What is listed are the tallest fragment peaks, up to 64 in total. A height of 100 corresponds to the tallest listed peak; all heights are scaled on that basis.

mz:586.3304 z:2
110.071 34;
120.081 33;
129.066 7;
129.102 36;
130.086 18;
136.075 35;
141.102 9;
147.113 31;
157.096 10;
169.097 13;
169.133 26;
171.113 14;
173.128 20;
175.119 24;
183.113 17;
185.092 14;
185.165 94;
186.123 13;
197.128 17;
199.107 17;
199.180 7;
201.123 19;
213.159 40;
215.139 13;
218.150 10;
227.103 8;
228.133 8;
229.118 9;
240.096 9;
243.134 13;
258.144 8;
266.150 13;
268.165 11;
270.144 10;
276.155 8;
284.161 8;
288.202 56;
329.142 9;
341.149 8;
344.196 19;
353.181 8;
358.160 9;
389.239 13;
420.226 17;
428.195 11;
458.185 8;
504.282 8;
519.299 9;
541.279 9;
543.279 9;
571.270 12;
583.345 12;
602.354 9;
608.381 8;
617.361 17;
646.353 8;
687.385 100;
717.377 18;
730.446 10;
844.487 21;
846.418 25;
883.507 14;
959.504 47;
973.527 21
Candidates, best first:
1. LVLEDNVLEK, probability 0.99
Formula: C52H90N12O18
Protein: E3 ubiquitin-protein ligase listerin (Ltn1, Q6A009)
Species: Mus musculus
Stretches of unproven order: L1-V2, N6-V7
Fragment ions:
* 147.113 = y1
* 276.155 = y2
* 389.239 = y3
* 602.354 = y5
* 717.377 = y6
* 846.418 = y7
* 959.504 = y8
* 213.159 = b2
* 129.102 = y1-18
* 130.086 = y1-17
* 258.144 = y2-18
* 185.165 = a2
* 329.142 = internal DNV
* 358.160 = internal LED
* 458.185 = internal EDNV
Probably co-isolated: LSSPVPAVC(+57.02)LK (2+, m/z 585.83): b2 201.123, y3 420.226, y4 519.299, y6 687.385, y8 883.507

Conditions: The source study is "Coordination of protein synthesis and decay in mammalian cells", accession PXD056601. Sample: Mus musculus. Proteolytic enzyme: trypsin. Spectra were recorded on Orbitrap Exploris 480 using HCD fragmentation.